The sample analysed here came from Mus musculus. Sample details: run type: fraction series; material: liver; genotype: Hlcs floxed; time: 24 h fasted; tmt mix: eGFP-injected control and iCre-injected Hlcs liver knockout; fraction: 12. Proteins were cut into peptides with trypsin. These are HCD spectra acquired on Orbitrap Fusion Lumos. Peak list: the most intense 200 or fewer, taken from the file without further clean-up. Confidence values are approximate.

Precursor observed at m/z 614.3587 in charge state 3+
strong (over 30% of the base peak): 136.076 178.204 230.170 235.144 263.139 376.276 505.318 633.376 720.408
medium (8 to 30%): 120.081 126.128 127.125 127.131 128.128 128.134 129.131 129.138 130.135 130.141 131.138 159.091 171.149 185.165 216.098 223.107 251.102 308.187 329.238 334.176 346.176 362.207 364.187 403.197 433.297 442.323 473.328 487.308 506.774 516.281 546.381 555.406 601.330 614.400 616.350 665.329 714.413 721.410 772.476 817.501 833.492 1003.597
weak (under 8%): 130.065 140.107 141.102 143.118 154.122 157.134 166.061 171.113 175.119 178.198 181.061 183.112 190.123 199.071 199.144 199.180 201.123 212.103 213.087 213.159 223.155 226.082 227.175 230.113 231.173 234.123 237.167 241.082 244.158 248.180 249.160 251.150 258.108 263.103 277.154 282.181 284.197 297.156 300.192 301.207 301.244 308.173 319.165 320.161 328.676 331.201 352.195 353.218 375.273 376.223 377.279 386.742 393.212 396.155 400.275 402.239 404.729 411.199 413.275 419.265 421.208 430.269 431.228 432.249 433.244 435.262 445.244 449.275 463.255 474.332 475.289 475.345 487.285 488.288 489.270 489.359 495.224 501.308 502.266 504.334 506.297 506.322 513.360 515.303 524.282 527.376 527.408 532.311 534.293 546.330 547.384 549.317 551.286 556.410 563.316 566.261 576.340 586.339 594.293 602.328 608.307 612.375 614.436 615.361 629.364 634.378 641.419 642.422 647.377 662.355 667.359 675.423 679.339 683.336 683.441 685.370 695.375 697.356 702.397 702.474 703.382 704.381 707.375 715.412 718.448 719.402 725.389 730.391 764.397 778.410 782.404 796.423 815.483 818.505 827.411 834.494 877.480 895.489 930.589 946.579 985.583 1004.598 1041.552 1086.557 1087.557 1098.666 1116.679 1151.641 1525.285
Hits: {"YVVLSYLGLLSQEK[TMT6plex]": "near certain"}
Monoisotopic mass: 1840.0549 Da
Bond coverage: 11 of 13
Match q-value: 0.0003
Order taken from the database: Y1-V2, S5-Y6
Interpreted peaks: 376.276 [y1], 505.318 [y2], 633.376 [y3], 720.408 [y4], 833.492 [y5], 946.579 [y6], 1003.597 [y7], 1116.679 [y8], 263.139 [b2], 362.207 [b3], 475.289 [b4], 725.389 [b6], 895.489 [b8], 487.308 [y2-H2O], 488.288 [y2-NH3], 244.158 [y2-H2O 2+], 616.350 [y3-NH3], 308.187 [y3-H2O 2+], 702.397 [y4-H2O], 703.382 [y4-NH3], 352.195 [y4-NH3 2+], 815.483 [y5-H2O], 985.583 [y7-H2O], 1098.666 [y8-H2O], 707.375 [b6-H2O], 877.480 [b8-H2O], 235.144 [a2], 143.118 [internal LG-CO], 171.113 [internal LG], 171.149 [internal VV-CO], 183.112 [internal LS-H2O], 185.165 [internal VL-CO], 199.144 [internal VV], 199.180 [internal LL-CO], 201.123 [internal LS], 213.159 [internal VL], 216.098 [internal SQ], 223.107 [internal SY-CO], 227.175 [internal LL], 230.113 [internal QE-CO], 249.160 [internal YL-CO], 251.102 [internal SY], 258.108 [internal QE], 277.154 [internal YL], 282.181 [internal VLS-H2O], 284.197 [internal LGL], 300.192 [internal VLS], 334.176 [internal YLG], 346.176 [internal LSY-H2O], 364.187 [internal LSY], 421.208 [internal SYLG], 463.255 [internal VLSY], 136.076 [imm. Y], 230.170 [intact tag], 126.128 [reporter], 127.125 [reporter], 127.131 [reporter], 128.128 [reporter], 128.134 [reporter], 129.131 [reporter], 129.138 [reporter], 130.135 [reporter], 130.141 [reporter], 131.138 [reporter], 231.173 [intact tag isotope], 377.279 [y1 isotope], 506.322 [y2 isotope], 634.378 [y3 isotope], 704.381 [y4-NH3 isotope], 721.410 [y4 isotope], 834.494 [y5 isotope], 1004.598 [y7 isotope]